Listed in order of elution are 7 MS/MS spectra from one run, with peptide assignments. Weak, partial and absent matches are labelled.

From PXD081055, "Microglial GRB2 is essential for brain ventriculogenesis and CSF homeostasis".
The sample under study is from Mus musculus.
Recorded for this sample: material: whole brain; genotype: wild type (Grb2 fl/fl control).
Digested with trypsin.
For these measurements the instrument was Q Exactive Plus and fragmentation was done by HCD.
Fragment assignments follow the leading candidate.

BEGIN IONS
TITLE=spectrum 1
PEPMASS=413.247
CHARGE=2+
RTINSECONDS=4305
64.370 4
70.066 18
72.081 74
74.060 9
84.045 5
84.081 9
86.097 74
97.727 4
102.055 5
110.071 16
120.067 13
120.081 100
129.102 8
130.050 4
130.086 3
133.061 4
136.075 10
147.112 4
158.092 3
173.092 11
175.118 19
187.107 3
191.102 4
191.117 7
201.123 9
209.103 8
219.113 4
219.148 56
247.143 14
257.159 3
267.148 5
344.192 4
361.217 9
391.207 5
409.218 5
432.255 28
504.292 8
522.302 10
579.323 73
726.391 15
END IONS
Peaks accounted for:
* 74.060 = imm. T
* 86.097 = imm. L/I
* 102.055 = y1-H2O
* 110.071 = imm. H
* 120.067 = y1
* 173.092 = y2-H2O
* 191.102 = y2
* 209.103 = b2
* 391.207 = b4-H2O
* 409.218 = b4
* 504.292 = b5-H2O
* 522.302 = b5
Best hit: HALSLIAT
Certainty: fairly confident, 85%
Competing matches: something else (doubtful, 15%)
Protein: WD repeat-containing protein 7 (Wdr7, Q920I9)
Residues: 1256-1263
Organism: Mus musculus

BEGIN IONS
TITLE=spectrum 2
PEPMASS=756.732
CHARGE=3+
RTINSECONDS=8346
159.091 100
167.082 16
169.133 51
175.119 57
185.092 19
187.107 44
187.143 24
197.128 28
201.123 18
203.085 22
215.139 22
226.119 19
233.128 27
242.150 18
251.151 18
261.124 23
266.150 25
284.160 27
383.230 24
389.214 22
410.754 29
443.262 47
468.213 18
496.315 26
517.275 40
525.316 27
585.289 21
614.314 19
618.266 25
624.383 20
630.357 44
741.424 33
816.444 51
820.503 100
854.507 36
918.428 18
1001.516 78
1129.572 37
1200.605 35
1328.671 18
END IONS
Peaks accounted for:
* 159.091 = imm. W
* 175.119 = y1
* 266.150 = internal PSV-H2O
* 284.160 = internal PSV
* 383.230 = internal PSVV
* 389.214 = y3
* 468.213 = b5-H2O
* 496.315 = internal PSVVL
* 517.275 = y4
* 585.289 = b6
* 630.357 = y5
* 816.444 = y6
* 1001.516 = y8
* 1129.572 = y9
* 1200.605 = y10
* 1328.671 = y11
Best hit: SDPSVVLLQQAQGQWLQVDR picked at isotope +1
Certainty: confident, 99%
Competing matches: -
Protein: Copine-7 (Cpne7, Q0VE82)
Residues: 40-59
Organism: Mus musculus

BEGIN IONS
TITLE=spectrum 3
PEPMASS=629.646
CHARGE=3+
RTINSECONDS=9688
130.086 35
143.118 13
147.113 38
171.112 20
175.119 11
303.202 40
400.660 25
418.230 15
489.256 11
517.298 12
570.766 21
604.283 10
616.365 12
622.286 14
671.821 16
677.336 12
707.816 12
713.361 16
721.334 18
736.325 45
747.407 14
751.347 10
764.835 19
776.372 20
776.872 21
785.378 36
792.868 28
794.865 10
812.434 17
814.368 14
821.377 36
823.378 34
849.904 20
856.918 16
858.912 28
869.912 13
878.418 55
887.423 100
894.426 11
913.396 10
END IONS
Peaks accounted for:
* 130.086 = y1-NH3
* 143.118 = a2
* 147.113 = y1
* 171.112 = b2
* 303.202 = y3
* 418.230 = y4
* 517.298 = y5
* 616.365 = y6
* 677.336 = y12(2+)
* 747.407 = y7
* 776.372 = y14-H2O(2+)
* 776.872 = y14-NH3(2+)
* 785.378 = y14(2+)
* 849.904 = y15-H2O(2+)
* 858.912 = y15(2+)
* 878.418 = y16-H2O(2+)
* 887.423 = y16(2+)
* 913.396 = b8
Best hit: LGFSEVELVQMVVDGVK with a calcium ion in place of two protons (+37.947 Da) (unlocalised)
Certainty: fairly confident, 90%
Competing matches: -
Protein: Creatine kinase B-type (Ckb, Q04447)
Residues: 342-358
Organism: Mus musculus

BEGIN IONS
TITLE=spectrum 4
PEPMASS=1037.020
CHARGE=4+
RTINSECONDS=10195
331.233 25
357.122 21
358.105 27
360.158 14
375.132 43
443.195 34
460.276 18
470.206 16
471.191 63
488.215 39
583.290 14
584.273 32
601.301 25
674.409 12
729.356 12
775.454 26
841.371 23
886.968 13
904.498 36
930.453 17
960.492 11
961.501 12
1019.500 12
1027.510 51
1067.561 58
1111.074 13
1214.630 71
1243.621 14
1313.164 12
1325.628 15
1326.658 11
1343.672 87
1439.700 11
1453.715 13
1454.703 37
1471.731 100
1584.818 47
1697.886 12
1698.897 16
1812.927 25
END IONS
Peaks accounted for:
* 886.968 = y15(2+)
* 930.453 = b8
* 960.492 = y16(2+)
* 1067.561 = y18(2+)
* 1111.074 = y19(2+)
* 1243.621 = b11
Best hit: NPFLITDEVVDYISGGGFSN(deam)VFPRPPYQEEAVAQFLK
Certainty: tentative, 45%
Competing matches: something else (tentative, 55%)

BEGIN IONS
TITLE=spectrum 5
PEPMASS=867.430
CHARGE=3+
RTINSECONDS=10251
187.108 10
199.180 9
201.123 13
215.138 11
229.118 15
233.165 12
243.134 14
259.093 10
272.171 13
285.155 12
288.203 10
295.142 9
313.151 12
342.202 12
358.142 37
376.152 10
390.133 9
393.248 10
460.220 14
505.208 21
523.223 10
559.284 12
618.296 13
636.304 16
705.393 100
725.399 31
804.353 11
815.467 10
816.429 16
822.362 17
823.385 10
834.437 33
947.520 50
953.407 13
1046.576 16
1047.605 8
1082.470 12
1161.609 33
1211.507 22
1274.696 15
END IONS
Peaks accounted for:
* 201.123 = a2
* 215.138 = internal EI-CO
* 229.118 = b2
* 243.134 = internal EI
* 259.093 = internal EE
* 295.142 = internal PSQ-H2O
* 313.151 = internal PSQ
* 342.202 = internal ILD
* 358.142 = b3-H2O
* 376.152 = b3
* 390.133 = internal EME
* 393.248 = y3
* 460.220 = internal PSQF
* 505.208 = b4-H2O
* 523.223 = b4
* 559.284 = internal PSQFV
* 618.296 = b5-H2O
* 636.304 = b5
* 705.393 = y6
* 804.353 = b7-H2O
* 816.429 = y7-H2O
* 822.362 = b7
* 834.437 = y7
* 947.520 = y8
* 953.407 = b8
* 1046.576 = y9
* 1082.470 = b9
* 1161.609 = y10
* 1211.507 = b10
* 1274.696 = y11
Best hit: EVM(ox)FLGEMEEILDVIEPSQFVK picked at isotope +2
Certainty: confident, 99%
Competing matches: -
Protein: Serine/threonine-protein phosphatase 2A 56 kDa regulatory subunit beta isoform (Ppp2r5b, Q6PD28)
Residues: 332-353
Organism: Mus musculus

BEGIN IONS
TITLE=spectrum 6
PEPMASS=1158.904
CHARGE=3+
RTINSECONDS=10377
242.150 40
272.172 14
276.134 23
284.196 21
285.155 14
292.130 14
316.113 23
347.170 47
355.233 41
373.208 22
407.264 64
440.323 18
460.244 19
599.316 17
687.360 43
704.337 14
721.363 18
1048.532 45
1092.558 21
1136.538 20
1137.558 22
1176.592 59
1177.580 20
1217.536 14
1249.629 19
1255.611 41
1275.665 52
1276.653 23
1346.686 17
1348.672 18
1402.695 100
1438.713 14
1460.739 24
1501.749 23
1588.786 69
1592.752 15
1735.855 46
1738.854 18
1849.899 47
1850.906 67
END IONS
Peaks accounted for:
* 242.150 = internal QI
* 276.134 = b2
* 284.196 = internal IVA
* 285.155 = internal LNG
* 316.113 = internal ADE
* 347.170 = b3
* 407.264 = y3
* 704.337 = b6-NH3
* 721.363 = b6
* 1048.532 = y8
* 1136.538 = b10
* 1176.592 = y9
* 1249.629 = b11
* 1275.665 = y10
* 1346.686 = y11
* 1348.672 = b12
* 1402.695 = b13-NH3
* 1460.739 = y12
* 1738.854 = y14
Best hit: FQAFLNGETQIVADEAFMNAVQSYYEVFLK picked at isotope +2
Certainty: fairly confident, 90%
Competing matches: -
Protein: Calcium-dependent secretion activator 1 (Cadps, Q80TJ1)
Residues: 158-187
Organism: Mus musculus

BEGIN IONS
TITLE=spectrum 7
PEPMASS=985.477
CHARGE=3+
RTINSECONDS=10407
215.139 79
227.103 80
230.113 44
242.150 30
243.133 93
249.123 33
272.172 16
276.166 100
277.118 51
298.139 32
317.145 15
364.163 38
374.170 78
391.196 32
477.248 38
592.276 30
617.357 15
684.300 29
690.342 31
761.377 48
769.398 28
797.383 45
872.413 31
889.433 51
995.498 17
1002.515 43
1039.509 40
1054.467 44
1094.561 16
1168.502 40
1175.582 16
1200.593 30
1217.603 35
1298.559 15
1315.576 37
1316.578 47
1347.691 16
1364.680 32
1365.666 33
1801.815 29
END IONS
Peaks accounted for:
* 215.139 = a2
* 243.133 = b2
* 364.163 = y3
* 374.170 = internal PEF
* 477.248 = y4
* 592.276 = y5
* 684.300 = internal PEFFY
* 797.383 = internal PEFFYL
* 1039.509 = b8
* 1054.467 = y9
* 1168.502 = y10
* 1315.576 = y11
* 1316.578 = y11 iso1
* 1801.815 = y15
Best hit: ELIPEFFYLPEFLFNSNNFDLGC(cam)K picked at isotope +1
Certainty: fairly confident, 90%
Competing matches: -
Protein: WD repeat and FYVE domain-containing protein 3 (Wdfy3, Q6VNB8)
Residues: 2827-2850
Organism: Mus musculus